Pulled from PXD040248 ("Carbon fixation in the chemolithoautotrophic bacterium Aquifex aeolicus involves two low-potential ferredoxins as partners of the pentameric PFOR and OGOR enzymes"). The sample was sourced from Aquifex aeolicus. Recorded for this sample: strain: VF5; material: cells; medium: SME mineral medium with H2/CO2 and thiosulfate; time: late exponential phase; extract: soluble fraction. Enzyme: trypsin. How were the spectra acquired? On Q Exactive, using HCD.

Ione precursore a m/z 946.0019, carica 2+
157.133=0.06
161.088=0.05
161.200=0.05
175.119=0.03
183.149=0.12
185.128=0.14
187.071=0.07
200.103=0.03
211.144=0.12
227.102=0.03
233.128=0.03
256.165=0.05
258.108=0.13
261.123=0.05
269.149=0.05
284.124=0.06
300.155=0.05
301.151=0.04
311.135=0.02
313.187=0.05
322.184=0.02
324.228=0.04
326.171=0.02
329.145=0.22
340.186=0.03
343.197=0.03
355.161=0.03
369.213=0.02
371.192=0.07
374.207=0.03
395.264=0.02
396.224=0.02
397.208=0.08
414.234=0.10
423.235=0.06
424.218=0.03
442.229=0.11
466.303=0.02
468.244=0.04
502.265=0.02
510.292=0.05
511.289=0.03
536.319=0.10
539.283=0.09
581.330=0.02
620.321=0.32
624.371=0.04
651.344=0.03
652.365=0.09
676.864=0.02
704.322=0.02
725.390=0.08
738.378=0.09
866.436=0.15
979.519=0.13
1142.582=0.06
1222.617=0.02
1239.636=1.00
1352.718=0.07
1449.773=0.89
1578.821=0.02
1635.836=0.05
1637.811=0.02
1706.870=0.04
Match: IAAGEPLPYLQSDITFR [0.99]
Mods: none; Elemental formula: C87H135N21O26; Backbone bonds with an ion: 15 of 16; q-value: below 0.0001; From protein: Biotin carboxylase (accC2, O67449); Protein positions: 315-331; Organism: Aquifex aeolicus
Marked peaks:
157.133=0.06 (a(2))
161.088=0.05 (unknown)
161.200=0.05 (unknown)
175.119=0.03 (y(1))
183.149=0.12 (int. PL-CO)
185.128=0.14 (b(2))
187.071=0.07 (int. GE)
200.103=0.03 (int. AAG)
211.144=0.12 (int. PL)
227.102=0.03 (int. EP)
233.128=0.03 (int. PY-CO)
256.165=0.05 (b(3))
258.108=0.13 (int. AGE)
261.123=0.05 (int. PY)
269.149=0.05 (unknown)
284.124=0.06 (int. GEP)
300.155=0.05 (unknown)
301.151=0.04 (unknown)
311.135=0.02 (unknown)
313.187=0.05 (b(4))
322.184=0.02 (y(2))
324.228=0.04 (unknown)
326.171=0.02 (unknown)
329.145=0.22 (int. AAGE)
340.186=0.03 (int. EPL)
343.197=0.03 (unknown)
355.161=0.03 (int. AGEP)
369.213=0.02 (unknown)
371.192=0.07 (unknown)
374.207=0.03 (int. LPY)
395.264=0.02 (unknown)
396.224=0.02 (unknown)
397.208=0.08 (int. GEPL)
414.234=0.10 (a(5))
423.235=0.06 (y(3))
424.218=0.03 (b(5)-H2O)
442.229=0.11 (b(5))
466.303=0.02 (unknown)
468.244=0.04 (unknown)
502.265=0.02 (int. PYLQ)
510.292=0.05 (unknown)
511.289=0.03 (a(6))
536.319=0.10 (y(4))
539.283=0.09 (b(6))
581.330=0.02 (unknown)
620.321=0.32 (y(10)++)
624.371=0.04 (a(7))
651.344=0.03 (y(5))
652.365=0.09 (b(7))
676.864=0.02 (y(11)++)
704.322=0.02 (int. PYLQSD)
725.390=0.08 (y(12)++)
738.378=0.09 (y(6))
866.436=0.15 (y(7))
979.519=0.13 (y(8))
1142.582=0.06 (y(9))
1222.617=0.02 (y(10)-NH3)
1239.636=1.00 (y(10))
1352.718=0.07 (y(11))
1449.773=0.89 (y(12))
1578.821=0.02 (y(13))
1635.836=0.05 (y(14))
1637.811=0.02 (unknown)
1706.870=0.04 (y(15))